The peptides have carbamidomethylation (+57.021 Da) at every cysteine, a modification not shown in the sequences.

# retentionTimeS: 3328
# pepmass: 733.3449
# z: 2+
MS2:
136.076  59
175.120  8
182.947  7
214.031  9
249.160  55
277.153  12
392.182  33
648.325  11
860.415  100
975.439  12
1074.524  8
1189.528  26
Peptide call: YLDVDPDATETAR [very high, 99%]
Modified residues: none
Elemental formula: C62H96N16O25
Error: +1.4 ppm
Matched intensity: 95%
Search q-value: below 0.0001
Measured neutral mass: 1464.675 Da
Residues the ladder does not order: Y1-L2, P6-D7, A8-A12
What each peak is: 136.076 (immonium Y); 175.120 (y1); 249.160 (a2); 277.153 (b2); 392.182 (b3); 648.325 (y6); 860.415 (y8); 975.439 (y9); 1074.524 (y10); 1189.528 (y11)

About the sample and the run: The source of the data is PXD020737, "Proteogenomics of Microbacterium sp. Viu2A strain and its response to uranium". Source organism: Microbacterium sp. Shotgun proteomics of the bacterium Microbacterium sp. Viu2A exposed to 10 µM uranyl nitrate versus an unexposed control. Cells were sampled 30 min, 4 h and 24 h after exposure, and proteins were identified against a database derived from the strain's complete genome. Proteins were cut into peptides with trypsin. The mass spectrometer was Q Exactive HF.